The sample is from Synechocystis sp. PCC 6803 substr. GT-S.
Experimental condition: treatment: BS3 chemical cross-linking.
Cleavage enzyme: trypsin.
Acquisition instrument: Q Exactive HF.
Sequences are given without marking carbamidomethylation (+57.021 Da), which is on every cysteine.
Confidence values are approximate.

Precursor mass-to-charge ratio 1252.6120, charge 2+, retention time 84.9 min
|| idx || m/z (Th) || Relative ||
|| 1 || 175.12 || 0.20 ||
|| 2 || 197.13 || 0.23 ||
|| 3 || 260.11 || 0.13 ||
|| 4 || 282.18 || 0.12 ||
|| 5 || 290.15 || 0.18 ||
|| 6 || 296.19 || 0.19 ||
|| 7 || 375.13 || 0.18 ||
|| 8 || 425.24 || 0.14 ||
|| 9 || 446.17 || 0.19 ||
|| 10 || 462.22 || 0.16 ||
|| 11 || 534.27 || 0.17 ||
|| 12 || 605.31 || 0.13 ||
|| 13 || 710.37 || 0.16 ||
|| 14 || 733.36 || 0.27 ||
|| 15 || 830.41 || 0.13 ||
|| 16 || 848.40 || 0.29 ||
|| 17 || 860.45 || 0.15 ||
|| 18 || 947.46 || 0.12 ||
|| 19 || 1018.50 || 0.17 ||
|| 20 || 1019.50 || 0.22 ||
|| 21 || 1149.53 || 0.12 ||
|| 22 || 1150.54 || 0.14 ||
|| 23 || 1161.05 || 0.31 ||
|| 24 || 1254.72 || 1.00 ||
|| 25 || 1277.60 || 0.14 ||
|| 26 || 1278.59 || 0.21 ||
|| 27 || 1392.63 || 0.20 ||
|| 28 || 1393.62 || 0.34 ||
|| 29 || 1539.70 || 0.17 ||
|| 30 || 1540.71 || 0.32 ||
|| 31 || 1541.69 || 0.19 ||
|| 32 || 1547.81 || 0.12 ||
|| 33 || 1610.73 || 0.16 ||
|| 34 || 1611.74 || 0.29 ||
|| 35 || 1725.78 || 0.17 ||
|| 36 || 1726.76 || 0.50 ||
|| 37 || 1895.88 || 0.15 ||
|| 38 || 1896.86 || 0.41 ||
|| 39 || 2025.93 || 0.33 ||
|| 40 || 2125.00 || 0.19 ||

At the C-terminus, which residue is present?
R (arginine).

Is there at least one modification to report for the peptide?
No, none to report.

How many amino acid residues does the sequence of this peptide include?
The peptide is 23 residues long.

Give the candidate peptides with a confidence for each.
1. IAPVVEGLDAFDQMAVDQAMIDR (confidence 99%)

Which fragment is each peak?
175.12: y1
282.18: b3
290.15: y2
296.19: internal PVV
375.13: internal DQM
425.24: internal PVVE
446.17: internal DQMA
534.27: y4
605.31: y5
733.36: y6
848.40: y7
947.46: y8
1018.50: y9
1019.50: y9 isotope
1149.53: y10
1277.60: y11
1278.59: y11 isotope
1392.63: y12
1393.62: y12 isotope
1539.70: y13
1610.73: y14
1611.74: y14 isotope
1725.78: y15
1895.88: y17

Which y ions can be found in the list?
y1, y2, y4, y5, y6, y7, y8, y9, y10, y11, y12, y13, y14, y15 and y17.

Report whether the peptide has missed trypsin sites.
There are none.